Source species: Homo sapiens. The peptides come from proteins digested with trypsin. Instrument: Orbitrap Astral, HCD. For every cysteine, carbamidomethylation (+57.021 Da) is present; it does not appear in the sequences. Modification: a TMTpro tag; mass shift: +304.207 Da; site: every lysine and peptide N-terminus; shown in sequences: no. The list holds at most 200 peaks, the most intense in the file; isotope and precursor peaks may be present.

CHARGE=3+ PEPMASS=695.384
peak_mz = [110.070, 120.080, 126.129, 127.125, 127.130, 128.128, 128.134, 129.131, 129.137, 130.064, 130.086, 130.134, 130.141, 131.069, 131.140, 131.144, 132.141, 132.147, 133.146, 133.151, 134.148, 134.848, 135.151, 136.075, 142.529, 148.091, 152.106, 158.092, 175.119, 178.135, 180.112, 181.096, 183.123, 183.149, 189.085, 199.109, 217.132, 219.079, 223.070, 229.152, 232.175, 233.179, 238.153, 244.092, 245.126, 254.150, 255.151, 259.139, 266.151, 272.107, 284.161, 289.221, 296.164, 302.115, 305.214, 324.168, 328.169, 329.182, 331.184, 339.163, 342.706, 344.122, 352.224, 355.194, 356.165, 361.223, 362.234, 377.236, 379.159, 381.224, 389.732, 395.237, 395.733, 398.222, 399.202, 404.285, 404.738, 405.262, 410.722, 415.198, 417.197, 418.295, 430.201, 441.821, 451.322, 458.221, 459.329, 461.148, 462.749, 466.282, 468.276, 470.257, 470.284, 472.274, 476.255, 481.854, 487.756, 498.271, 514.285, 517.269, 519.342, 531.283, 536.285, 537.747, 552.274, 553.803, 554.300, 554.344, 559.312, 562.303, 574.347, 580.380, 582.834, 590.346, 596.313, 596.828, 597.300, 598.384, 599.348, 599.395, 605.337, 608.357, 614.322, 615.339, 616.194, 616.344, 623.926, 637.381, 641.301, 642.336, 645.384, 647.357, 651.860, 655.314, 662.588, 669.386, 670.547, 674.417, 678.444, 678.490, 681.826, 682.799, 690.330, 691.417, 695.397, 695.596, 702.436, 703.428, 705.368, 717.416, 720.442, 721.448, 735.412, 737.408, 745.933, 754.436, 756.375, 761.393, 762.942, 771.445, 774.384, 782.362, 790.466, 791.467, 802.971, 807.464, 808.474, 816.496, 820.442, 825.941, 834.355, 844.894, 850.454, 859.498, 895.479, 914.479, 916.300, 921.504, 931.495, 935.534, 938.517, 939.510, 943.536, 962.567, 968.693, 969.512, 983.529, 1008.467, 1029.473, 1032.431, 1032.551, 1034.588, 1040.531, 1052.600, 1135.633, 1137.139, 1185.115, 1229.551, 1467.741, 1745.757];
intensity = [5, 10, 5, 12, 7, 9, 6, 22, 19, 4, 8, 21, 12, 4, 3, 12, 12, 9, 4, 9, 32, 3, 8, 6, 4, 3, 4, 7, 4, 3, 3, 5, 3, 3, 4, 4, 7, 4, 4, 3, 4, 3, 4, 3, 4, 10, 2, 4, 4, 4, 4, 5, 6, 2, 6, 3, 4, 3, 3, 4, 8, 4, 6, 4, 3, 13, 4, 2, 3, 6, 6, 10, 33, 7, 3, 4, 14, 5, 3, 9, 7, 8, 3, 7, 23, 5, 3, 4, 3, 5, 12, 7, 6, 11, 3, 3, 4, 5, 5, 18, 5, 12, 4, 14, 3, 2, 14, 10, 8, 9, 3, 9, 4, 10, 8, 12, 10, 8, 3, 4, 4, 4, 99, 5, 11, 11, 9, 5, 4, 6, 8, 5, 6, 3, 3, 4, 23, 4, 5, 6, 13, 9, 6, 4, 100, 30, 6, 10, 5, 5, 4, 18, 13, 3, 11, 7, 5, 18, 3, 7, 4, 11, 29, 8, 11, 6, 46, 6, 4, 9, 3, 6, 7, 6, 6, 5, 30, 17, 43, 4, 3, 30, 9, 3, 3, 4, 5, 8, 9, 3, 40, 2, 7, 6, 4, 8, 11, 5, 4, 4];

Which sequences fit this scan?
TTTLSMLTGLFPPTSGR (99%)

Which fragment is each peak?
immonium F at 120.080; reporter ion at 126.129; reporter ion at 127.125; reporter ion at 127.130; reporter ion at 128.128; reporter ion at 128.134; reporter ion at 129.131; reporter ion at 129.137; reporter ion at 130.134; reporter ion at 130.141; reporter ion at 131.140; reporter ion at 131.144; reporter ion at 132.141; reporter ion at 132.147; reporter ion at 133.146; reporter ion at 133.151; reporter ion at 134.148; reporter ion at 135.151; y1-NH3+ at 158.092; y1+ at 175.119; y5++ at 259.139; intact tag at 305.214; y5+ at 517.269; b3-H2O+ at 590.346; y6-H2O+ at 596.313; y6-NH3+ at 597.300; b3+ at 608.357; y6+ at 614.322; b4-H2O+ at 703.428; b4+ at 721.448; y7+ at 761.393; b5-H2O+ at 790.466; b5-H2O+ isotope at 791.467; b5+ at 808.474; y9-NH3+ at 914.479; b6-H2O+ at 921.504; y9+ at 931.495; b6+ at 939.510; y10+ at 1032.551; b7-H2O+ at 1034.588; b7+ at 1052.600; b8-H2O+ at 1135.633

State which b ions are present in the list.
b3, b4, b5, b6 and b7.

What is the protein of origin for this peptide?
Phospholipid-transporting ATPase ABCA3 (ABCA3, Q99758), residues 573 to 589.

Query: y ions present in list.
y1, y5, y6, y7, y9 and y10.

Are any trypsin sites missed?
Missed sites: 0.